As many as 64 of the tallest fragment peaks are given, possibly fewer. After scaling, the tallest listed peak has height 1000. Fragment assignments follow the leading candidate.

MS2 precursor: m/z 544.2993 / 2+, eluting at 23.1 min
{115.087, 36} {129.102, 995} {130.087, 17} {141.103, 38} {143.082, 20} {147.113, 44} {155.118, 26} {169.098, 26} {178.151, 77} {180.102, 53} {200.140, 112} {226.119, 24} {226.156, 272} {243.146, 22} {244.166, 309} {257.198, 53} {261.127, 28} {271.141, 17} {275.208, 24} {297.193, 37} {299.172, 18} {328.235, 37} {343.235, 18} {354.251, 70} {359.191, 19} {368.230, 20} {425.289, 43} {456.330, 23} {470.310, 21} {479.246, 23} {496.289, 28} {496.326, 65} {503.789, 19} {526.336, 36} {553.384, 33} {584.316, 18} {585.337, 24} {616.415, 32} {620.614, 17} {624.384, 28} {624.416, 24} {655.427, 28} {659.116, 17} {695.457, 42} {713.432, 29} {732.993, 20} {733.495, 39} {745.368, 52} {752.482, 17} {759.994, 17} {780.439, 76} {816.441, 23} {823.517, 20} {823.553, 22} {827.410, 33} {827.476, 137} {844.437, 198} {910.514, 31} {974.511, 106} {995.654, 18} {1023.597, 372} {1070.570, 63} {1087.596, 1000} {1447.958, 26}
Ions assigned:
p	1087.596
y1-H2O	129.102
y2	244.166
y2-H2O	226.156
b7	844.437
y7	827.476
y8	974.511
b7-CH4SO	780.439
b6	745.368
y1	147.113
b7-NH3	827.410
y8-CH4SO	910.514
y6	713.432
b2	261.127
y5	585.337
a7	816.441
y8-NH3++	479.246
y3	343.235
y1-NH3	130.087
Best candidate: LM[+15.9949]NKNQVPK, probability 99%
Precursor error: -1.4 ppm
Backbone bonds with an ion: 7 of 8
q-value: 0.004
Protein: Eukaryotic translation initiation factor 4 gamma 2 (EIF4G2, P78344)
Location: 481-489
Organism: Homo sapiens
Neutral mass: 1086.584 Da
Residues whose order the peaks leave open: N5-Q6

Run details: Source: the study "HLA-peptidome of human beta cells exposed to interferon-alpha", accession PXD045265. The sample comes from Homo sapiens. Keep in mind that nobody digested this sample with a protease before measuring it. Mass spectrometer used: Q Exactive HF.